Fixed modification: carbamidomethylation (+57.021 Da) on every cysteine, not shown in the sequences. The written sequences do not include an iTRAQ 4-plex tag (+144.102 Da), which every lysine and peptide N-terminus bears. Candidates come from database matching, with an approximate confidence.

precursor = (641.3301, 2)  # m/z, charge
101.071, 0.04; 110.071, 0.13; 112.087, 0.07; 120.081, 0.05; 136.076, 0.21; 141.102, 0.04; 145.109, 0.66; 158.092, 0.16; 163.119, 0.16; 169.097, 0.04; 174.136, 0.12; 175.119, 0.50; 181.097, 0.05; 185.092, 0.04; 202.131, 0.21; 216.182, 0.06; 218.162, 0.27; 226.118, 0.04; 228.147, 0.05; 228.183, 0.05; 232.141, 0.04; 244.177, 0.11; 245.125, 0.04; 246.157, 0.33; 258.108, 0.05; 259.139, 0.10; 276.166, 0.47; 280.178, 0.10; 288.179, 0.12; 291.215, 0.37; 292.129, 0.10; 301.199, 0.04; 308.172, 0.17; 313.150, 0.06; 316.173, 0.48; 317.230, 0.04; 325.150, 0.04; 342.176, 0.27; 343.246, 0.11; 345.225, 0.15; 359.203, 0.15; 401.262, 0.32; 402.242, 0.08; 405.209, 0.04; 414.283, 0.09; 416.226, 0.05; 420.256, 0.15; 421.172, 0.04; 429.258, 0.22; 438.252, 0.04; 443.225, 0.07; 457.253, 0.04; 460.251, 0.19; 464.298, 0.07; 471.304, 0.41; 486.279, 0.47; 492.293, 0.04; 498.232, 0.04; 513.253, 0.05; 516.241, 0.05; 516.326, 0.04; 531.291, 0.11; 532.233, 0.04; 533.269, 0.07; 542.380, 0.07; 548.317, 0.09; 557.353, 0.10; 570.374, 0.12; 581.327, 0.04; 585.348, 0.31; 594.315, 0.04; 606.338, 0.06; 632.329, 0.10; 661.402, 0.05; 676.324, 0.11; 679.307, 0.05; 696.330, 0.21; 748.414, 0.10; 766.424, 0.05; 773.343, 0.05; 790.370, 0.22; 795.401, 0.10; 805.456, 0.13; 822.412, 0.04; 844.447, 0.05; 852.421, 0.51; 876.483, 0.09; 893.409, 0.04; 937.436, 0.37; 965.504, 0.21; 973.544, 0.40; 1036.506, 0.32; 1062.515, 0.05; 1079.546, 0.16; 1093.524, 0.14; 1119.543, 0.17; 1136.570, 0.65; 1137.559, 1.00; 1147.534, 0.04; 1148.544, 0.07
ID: TVFNSETPSR
Posterior probability: 99%
PTMs: only the fixed ones
Theoretical neutral mass: 1280.6483 Da
Protein match: Target of Myb1 membrane trafficking protein (Tom1, O88746)
Protein's organism: Mus musculus
Order not fixed by the main ion series: S5-E6, P8-S9
Identified fragments:
- 112.087: imm R-17
- 120.081: imm F
- 145.109: cleaved tag
- 158.092: y1-17
- 175.119: y1
- 218.162: a1
- 245.125: y2-17
- 246.157: b1
- 317.230: a2
- 342.176: y3-17
- 345.225: b2
- 359.203: y3
- 443.225: y4-17
- 460.251: y4
- 464.298: a3
- 492.293: b3
- 606.338: b4
- 632.329: p-18^2
- 676.324: y6
- 773.343: y7-17
- 790.370: y7
- 822.412: b6
- 937.436: y8
- 1036.506: y9

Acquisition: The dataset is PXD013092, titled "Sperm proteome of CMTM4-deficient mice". The sample is from Mus musculus. Conditions of this sample: material: sperm; itraq mix: Cmtm4 knockout and wild type. Protein digestion was performed with trypsin. The mass spectrometer was Q Exactive.